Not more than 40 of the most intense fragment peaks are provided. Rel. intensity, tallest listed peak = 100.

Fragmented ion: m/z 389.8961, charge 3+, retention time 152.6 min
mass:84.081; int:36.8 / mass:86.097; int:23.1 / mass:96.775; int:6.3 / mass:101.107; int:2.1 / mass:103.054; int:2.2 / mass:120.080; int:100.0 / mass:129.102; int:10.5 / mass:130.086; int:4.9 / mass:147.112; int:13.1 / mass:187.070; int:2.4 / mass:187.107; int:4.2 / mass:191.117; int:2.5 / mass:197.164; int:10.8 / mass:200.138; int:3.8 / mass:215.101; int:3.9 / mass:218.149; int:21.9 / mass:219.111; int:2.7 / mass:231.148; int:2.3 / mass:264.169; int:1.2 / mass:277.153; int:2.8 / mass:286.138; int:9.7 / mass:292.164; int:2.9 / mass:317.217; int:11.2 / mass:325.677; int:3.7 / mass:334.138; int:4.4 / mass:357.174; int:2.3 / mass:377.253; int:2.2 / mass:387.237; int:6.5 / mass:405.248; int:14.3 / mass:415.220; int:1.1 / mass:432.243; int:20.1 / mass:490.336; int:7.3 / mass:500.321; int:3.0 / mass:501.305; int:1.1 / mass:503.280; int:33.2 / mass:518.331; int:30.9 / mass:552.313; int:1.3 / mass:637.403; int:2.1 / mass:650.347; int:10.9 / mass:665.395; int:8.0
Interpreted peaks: imm. K-NH3 84.081, imm. L/I 86.097, a1 101.107, imm. F 120.080, y1-H2O 129.102, y1-NH3 130.086, y1 147.112, AD internal 187.070, DV-CO internal 187.107, FA-CO internal 191.117, y2-H2O 200.138, DV internal 215.101, y2 218.149, FA internal 219.111, a2 264.169, YL internal 277.153, ADV internal 286.138, b2 292.164, y3 317.217, y6²⁺ 325.677, FAD internal 334.138, ADVA internal 357.174, a3 377.253, b3-H2O 387.237, b3 405.248, y4-NH3 415.220, y4 432.243, a4 490.336, b4-H2O 500.321, b4-NH3 501.305, y5 503.280, b4 518.331, a5 637.403, y6 650.347, b5 665.395
Top hit: KYLLFADVAK
How sure: 0.99
Modified residues: none; Chemical formula: C57H90N12O14; Calculated mass: 1166.6699 Da; Mass error: -3.0 ppm; Explained intensity: 95%; Backbone bonds with an ion: 8 of 9; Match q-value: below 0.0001; Stretches of unproven order: K1-Y2

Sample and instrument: Experimental condition: organism: Synechococcus; treatment: cyanophage infection. The protein sample was treated with trypsin for digestion. Instrument = Q Exactive; fragmentation = HCD.